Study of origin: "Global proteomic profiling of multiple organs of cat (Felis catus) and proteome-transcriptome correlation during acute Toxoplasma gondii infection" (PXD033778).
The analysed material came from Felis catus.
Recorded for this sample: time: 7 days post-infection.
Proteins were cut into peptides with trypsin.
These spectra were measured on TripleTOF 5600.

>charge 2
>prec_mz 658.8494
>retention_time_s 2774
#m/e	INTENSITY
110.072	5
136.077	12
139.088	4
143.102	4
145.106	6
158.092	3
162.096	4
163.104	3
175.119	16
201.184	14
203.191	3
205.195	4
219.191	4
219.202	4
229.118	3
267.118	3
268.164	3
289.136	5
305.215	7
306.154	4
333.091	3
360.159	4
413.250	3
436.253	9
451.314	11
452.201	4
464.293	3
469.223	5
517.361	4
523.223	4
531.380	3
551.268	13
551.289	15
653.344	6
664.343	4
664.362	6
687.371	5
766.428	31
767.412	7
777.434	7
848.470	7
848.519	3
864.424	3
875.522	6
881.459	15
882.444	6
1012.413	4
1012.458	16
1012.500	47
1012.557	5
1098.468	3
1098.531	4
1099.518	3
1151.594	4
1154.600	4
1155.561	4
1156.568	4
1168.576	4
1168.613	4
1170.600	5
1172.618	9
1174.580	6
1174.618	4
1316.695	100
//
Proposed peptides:
#1 [+304.2054]-MDILAYMR (confidence 0.99)
Chemical formula: C51[13C]7H97N14[15N]O15S2 | Monoisotopic mass: 1315.6935 Da | Error: -7.0 ppm | Explained intensity: 43% | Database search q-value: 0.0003 | Source protein: Glutathione peroxidase (GPX3, A0ABI7YDU6) | Position in protein: 208-215 | Protein's organism: Felis catus | Precursor neutral mass: 1315.684 Da
Peak annotations:
y1 +R	175.119
y2 +M	306.154
y3 +Y	469.223
y5 +LA	653.344
y6 +I	766.428
y7 +D	881.459
b1 +[+304.2054]-M	436.253
b3 +DI	664.362
y1-NH3	158.092
y2-NH3	289.136
y3-NH3	452.201
y7-NH3	864.424
precursor	1316.695
imm. Y	136.077
tag ion	305.215